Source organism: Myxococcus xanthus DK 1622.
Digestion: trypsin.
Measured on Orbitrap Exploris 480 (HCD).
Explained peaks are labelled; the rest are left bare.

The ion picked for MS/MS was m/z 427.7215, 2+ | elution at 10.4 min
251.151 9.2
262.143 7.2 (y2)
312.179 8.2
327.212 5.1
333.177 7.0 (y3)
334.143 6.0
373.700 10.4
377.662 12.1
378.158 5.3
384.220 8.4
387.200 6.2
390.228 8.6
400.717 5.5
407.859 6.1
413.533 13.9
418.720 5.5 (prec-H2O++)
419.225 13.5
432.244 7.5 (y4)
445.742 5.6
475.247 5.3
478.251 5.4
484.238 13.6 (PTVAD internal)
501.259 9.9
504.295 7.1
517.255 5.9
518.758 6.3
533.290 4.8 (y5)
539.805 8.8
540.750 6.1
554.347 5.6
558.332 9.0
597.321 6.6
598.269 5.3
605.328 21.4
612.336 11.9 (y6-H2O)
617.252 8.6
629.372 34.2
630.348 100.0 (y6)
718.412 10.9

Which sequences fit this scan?
SHPTVADK
Confidence in the match: very strong, 99%